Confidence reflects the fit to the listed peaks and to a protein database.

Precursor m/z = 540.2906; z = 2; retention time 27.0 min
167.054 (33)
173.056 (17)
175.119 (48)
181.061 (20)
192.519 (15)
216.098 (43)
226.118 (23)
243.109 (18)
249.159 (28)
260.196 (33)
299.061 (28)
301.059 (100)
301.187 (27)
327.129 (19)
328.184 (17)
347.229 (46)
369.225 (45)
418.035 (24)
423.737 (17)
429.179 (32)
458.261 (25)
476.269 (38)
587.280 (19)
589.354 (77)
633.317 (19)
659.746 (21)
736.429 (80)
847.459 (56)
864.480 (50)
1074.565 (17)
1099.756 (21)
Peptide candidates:
  TNQFLESLK - 99%
Modifications: none; Chemical formula: C48H78N12O16; Calculated mass: 1078.5659 Da; Precursor error: +0.7 ppm; Matched intensity: 49%; Bond coverage: 6 of 8; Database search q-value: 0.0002
Assignments: 216.098 -> b2 | 243.109 -> internal NQ | 260.196 -> y2 | 327.129 -> b3-NH3 | 347.229 -> y3 | 423.737 -> y7-H2O 2+ | 458.261 -> y4-H2O | 476.269 -> y4 | 587.280 -> b5-NH3 | 589.354 -> y5 | 736.429 -> y6 | 847.459 -> y7-NH3 | 864.480 -> y7

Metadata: Source organism: Nicotiana benthamiana. Sample details: material: leaf; treatment: biotin labelling; extract: streptavidin enrichment of biotinylated proteins. The digestion used trypsin. Fragmentation was carried out by HCD, with Q Exactive as the instrument.